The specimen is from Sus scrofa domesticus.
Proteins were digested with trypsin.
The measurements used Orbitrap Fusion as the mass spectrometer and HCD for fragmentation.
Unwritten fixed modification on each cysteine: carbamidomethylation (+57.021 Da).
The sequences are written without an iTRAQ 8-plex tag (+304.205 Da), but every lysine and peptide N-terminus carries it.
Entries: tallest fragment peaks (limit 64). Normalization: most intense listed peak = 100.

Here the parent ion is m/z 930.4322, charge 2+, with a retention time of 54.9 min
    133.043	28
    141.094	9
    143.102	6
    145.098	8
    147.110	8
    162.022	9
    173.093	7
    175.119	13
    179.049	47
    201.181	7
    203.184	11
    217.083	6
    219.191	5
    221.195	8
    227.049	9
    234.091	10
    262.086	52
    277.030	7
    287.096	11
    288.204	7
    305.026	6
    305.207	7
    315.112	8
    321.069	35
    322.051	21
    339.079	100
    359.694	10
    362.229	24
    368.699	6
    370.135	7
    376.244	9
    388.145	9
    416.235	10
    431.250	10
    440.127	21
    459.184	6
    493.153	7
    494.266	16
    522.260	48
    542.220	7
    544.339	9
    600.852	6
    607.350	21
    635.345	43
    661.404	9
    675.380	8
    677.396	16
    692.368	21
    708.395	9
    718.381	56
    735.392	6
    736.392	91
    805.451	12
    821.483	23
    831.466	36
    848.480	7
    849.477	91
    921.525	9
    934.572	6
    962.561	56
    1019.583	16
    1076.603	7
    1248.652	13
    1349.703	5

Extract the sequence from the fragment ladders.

The neutral mass of the precursor (m/z 930.4322, 2+) is 1858.850 Da.

y series from the C-terminal end, starting value H2O + H+ (19.018):
y1 179.049: +160.031 = C(+57.02)
y2 339.079: +160.030 = C(+57.02)
y3 440.127: +101.048 = T
MH+ exceeds the last y ion by 1419.73, corresponding to a gap, not read here

Start at 1.007 (a proton) and follow the b series from the N-terminus:
b1 362.229: +361.222 = G with the terminal +304.21
b2 522.260: +160.031 = C(+57.02)
b3 635.345: +113.085 = L/I
b4 736.392: +101.047 = T
b5 849.477: +113.085 = L/I
b6 962.561: +113.084 = L/I
b7 1019.583: +57.022 = G
b8 1076.603: +57.020 = G
b10 1248.652: +172.049 = perhaps D + G (order unknown)
b11 1349.703: +101.051 = T

Between the cleavages of b 1349.703 and y 440.127, by the precursor mass: 71.03 = A

What the steps support is GCLTLLGG(172.049 Da)TATCC; they leave the rest open. L stands for leucine or isoleucine, which have the same mass.

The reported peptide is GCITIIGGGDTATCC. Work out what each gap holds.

GD weighs 172.048, for the gap of 172.049.
Peptide mass: 1858.853 Da (calculated).

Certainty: very strong
What each peak is: y2 = 339.079, b4 = 736.392, b5 = 849.477, b6 = 962.561, b4-H2O = 718.381, internal TC = 262.086, b2 = 522.260, y1 = 179.049, b3 = 635.345, b5-H2O = 831.466, y2-H2O = 321.069, C(cam) immonium = 133.043, b1 = 362.229, a5 = 821.483, y3 = 440.127, a3 = 607.350, b7 = 1019.583, a2 = 494.266, b10 = 1248.652, internal GGGD = 287.096, internal TC-CO = 234.091, a4 = 708.395, internal TA-CO = 145.098, y4-H2O = 493.153, b8 = 1076.603, internal TA = 173.093, a6 = 934.572, internal DT = 217.083, b11 = 1349.703